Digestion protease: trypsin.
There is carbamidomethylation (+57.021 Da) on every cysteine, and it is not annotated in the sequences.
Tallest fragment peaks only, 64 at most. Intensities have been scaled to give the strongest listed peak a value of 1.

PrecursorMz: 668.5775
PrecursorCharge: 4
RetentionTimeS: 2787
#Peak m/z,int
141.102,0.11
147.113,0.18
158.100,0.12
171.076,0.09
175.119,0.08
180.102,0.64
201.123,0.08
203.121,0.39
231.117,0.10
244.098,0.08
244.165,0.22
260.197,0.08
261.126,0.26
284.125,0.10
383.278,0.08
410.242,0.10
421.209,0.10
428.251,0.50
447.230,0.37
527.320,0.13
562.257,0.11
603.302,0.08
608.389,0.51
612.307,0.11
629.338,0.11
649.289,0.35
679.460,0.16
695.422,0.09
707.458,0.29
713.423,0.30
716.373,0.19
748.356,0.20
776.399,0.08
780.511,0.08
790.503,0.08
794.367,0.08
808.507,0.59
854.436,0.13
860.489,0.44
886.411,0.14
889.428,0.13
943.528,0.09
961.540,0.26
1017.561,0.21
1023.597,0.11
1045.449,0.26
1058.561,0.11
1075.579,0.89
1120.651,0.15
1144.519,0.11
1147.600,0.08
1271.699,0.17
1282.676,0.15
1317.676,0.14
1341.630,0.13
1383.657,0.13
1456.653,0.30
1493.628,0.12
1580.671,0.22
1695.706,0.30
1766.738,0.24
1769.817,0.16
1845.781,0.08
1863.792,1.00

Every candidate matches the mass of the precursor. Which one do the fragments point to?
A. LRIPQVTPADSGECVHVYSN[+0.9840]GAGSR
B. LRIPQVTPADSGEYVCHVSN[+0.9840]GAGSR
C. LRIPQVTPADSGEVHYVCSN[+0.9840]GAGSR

LRIPQVTPADSGEYVCHVSN[+0.9840]GAGSR, candidate B. b and y ions matched in the spectrum: 13 for A, 16 for B and 13 for C.

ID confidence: near certain
Matched peaks: y1 at 175.119; int(PAD) at 284.125; b3 at 383.278; y5 at 447.230; y6 at 562.257; b5 at 608.389; y7 at 649.289; a6 at 679.460; b6 at 707.458; y8 at 748.356; a7 at 780.511; b7-H2O at 790.503; b7 at 808.507; y10 at 1045.449; y11 at 1144.519; y14 at 1493.628; y15 at 1580.671; y16 at 1695.706; y17 at 1766.738; y18-H2O at 1845.781; y18 at 1863.792